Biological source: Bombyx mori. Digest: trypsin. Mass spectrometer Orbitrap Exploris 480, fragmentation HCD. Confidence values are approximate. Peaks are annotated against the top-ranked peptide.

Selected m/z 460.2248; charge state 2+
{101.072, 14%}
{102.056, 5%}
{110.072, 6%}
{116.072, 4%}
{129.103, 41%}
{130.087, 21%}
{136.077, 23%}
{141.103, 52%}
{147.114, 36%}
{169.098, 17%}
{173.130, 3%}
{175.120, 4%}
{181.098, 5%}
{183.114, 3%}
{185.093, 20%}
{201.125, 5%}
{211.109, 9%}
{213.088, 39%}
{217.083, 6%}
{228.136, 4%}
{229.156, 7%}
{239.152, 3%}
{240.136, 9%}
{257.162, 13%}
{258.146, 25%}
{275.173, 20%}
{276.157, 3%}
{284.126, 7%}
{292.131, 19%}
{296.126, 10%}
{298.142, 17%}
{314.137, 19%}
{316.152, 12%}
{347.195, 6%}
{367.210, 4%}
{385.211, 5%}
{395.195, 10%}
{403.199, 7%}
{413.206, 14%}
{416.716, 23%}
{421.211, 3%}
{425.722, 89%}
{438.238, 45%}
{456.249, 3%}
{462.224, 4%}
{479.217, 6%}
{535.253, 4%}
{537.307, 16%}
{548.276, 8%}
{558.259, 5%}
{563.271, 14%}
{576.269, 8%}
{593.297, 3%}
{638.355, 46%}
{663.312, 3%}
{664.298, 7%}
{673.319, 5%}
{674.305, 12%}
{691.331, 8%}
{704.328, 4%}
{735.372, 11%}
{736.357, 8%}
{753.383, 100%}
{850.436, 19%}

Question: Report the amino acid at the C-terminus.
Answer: It is lysine (K).

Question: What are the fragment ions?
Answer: 147.114: y(1) +K | 276.157: y(2) +E | 347.195: y(3) +A | 462.224: y(4) +D | 563.271: y(5) +T | 691.331: y(6) +Q | 129.103: y(1)-18 | 130.087: y(1)-17 | 258.146: y(2)-18 | 673.319: y(6)-18 | 674.305: y(6)-17 | 211.109: b(2)-18 | 102.056: a(1) | 201.125: a(2) | 101.072: Imm-Q

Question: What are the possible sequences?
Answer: [Acetyl]-SVQTDAEK
P(correct): 0.99